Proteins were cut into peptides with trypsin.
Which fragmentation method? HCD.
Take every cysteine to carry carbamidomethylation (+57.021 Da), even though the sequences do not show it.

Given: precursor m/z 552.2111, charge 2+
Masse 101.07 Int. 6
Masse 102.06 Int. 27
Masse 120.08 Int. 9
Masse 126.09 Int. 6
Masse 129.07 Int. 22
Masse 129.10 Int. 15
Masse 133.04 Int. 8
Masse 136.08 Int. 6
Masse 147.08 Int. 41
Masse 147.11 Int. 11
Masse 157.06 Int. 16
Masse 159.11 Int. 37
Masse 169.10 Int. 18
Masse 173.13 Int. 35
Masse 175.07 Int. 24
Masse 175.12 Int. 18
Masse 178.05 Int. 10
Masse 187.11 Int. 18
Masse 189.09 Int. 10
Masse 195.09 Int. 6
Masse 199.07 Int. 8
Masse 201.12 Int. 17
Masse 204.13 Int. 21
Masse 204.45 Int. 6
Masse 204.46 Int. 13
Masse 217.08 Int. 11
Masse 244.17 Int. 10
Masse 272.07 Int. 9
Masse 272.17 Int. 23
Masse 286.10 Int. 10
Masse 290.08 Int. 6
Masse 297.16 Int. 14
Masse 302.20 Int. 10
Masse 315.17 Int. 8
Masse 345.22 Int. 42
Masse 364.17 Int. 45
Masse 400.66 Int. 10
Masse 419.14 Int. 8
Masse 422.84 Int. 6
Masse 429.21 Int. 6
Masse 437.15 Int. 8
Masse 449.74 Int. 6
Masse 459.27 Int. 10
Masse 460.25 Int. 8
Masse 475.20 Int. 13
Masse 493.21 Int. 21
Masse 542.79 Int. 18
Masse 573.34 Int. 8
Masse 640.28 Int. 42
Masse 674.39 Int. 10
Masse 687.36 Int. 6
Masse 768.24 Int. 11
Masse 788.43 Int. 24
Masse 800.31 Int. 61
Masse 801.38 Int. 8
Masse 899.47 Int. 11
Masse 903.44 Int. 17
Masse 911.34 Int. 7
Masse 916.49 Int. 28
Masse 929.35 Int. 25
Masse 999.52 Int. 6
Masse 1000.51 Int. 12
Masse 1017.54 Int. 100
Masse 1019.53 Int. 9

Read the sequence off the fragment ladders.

Precursor m/z 552.2111, charge 2+, neutral mass 1102.408 Da.

y ladder, starting at 19.018 for water plus a proton, read from the C-terminus:
y1 147.11: +128.09 = K
y2 204.13: +57.02 = G
y3 364.17: +160.04 = C(+57.02)
y4 493.21: +129.04 = E
y5 640.28: +147.07 = F
y6 800.31: +160.03 = C(+57.02)
y7 929.35: +129.04 = E
Step from the final y ion to the whole peptide (MH+): 174.06 = a mass that would fit S + S

Result: <gap 174.06>ECFECGK, incomplete where a mass is shown.

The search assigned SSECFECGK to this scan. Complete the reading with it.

174.06 = SS (calculated 174.064)
Total: 1102.406 Da calculated, 1102.408 Da from the precursor.

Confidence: firm, 99%
Explained peaks:
m/z 800.31: y6
m/z 364.17: y3
m/z 640.28: y5
m/z 147.08: a2
m/z 102.06: E immonium
m/z 929.35: y7
m/z 175.07: b2
m/z 493.21: y4
m/z 204.13: y2
m/z 187.11: y2-17
m/z 157.06: b2-18
m/z 129.10: y1-18
m/z 475.20: y4-18
m/z 147.11: y1
m/z 286.10: b3-18
m/z 400.66: y6^2
m/z 120.08: F immonium
m/z 419.14: internal ECF-18
m/z 133.04: C(cam) immonium
m/z 437.15: internal ECF
m/z 911.34: y7-18